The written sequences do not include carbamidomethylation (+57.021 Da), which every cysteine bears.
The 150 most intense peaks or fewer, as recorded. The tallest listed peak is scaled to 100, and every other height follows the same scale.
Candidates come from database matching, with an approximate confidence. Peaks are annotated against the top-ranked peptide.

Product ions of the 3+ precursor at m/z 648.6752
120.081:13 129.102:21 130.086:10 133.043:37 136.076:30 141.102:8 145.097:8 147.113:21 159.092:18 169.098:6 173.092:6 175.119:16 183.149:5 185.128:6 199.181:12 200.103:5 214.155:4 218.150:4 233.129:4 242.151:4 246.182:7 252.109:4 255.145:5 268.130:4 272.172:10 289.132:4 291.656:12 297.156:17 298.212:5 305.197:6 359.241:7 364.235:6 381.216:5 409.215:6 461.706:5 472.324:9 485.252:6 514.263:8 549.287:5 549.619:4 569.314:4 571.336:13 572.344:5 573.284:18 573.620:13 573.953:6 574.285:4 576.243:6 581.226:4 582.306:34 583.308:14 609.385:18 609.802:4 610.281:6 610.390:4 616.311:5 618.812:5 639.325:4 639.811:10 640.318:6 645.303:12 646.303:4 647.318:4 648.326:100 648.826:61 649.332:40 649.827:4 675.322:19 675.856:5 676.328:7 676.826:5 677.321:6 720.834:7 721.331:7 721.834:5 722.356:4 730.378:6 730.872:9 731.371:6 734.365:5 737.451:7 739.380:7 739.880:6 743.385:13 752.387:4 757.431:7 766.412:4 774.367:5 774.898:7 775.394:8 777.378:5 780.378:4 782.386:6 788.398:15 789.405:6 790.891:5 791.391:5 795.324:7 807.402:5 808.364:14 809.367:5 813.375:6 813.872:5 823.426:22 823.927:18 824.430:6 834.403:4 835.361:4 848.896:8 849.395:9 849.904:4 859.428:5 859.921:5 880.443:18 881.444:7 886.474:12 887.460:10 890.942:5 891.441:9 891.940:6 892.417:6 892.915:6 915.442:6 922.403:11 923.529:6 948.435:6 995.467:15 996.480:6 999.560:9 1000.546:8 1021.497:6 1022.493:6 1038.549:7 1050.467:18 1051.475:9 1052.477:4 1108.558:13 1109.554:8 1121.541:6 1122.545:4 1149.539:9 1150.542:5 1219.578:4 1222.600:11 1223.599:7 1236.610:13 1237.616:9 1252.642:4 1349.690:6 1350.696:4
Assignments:
175.119: y1+
359.241: y3+
472.324: y4+
609.385: y5+
305.197: y5++
737.451: y6+
923.529: y7+
1038.549: y8+
569.314: y9++
1252.642: y10+
790.891: y13++
859.428: y14++
573.284: y14+++
364.235: b3+
297.156: b5++
807.402: b7+
1021.497: b9+
782.386: y13-NH3++
199.181: a2+
159.092: imm W
573.620: y14+++ isotope
573.953: y14+++ 2nd isotope
574.285: y14+++ 3rd isotope
610.390: y5+ isotope
791.391: y13++ isotope
1022.493: b9+ isotope
Candidate: LIHNDVDVDWQHILAR
Est. probability: 99%
Molecular formula: C87H134N26O25 | Error: +1.2 ppm | Matched intensity: 16% | Cleavages seen: 12 of 15 | Protein: Apolipoprotein Ba (apoba, A0A8C4DSJ0) | Neutral mass: 1943.004 Da

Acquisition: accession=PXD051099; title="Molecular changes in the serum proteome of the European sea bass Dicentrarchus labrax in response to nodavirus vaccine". In terms of species, the sample is from Dicentrarchus labrax. Sample conditions: material: blood serum. The digesting enzyme was trypsin. Mass spectrometer used: Orbitrap Exploris 480.